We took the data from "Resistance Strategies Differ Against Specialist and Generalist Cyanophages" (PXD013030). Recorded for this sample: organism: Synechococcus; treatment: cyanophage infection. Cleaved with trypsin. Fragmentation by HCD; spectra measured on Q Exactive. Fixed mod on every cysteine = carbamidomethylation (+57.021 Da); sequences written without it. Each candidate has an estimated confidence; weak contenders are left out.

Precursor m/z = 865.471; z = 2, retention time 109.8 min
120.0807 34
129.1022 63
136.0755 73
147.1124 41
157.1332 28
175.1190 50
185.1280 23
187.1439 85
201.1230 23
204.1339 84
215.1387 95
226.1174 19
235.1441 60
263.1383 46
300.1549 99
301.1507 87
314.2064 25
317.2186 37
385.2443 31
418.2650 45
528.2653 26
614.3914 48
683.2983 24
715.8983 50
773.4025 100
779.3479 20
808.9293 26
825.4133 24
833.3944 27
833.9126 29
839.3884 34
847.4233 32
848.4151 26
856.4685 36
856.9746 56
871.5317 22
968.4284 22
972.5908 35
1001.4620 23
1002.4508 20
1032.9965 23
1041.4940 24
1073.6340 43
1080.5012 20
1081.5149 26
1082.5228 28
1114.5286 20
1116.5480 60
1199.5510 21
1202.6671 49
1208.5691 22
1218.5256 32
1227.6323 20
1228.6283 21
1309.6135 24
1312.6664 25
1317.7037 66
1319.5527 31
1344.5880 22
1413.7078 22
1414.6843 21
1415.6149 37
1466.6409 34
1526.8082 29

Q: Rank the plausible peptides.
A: LADLDETTTRPVTLGK
Match confidence: near certain, 99%
Alternatives: none found

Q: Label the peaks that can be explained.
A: 129.10 y1-H2O, 147.11 y1, 157.13 a2, 185.13 b2, 187.14 int. TL-CO, 201.12 int. VT, 204.13 y2, 215.14 int. TL, 300.15 b3, 314.21 int. VTL, 317.22 y3, 418.27 y4, 528.27 b5, 614.39 y6, 715.90 y13++, 773.40 y14++, 808.93 y15++, 856.47 parent-H2O++, 856.97 parent-H2O++ 13C, 871.53 y8, 972.59 y9, 1073.63 y10, 1116.55 b10, 1202.67 y11, 1312.67 b12, 1317.70 y12, 1413.71 b13, 1526.81 b14

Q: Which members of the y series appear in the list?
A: y1, y2, y3, y4, y6, y8, y9, y10, y11, y12, y13, y14 and y15.

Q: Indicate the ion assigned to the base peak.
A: What appears at m/z 773.4025 is y14++, namely the last 14 residues (DLDETTTRPVTLGK), charge 2+.

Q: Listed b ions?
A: b2, b3, b5, b10, b12, b13 and b14.

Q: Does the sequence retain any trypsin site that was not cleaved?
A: None were missed.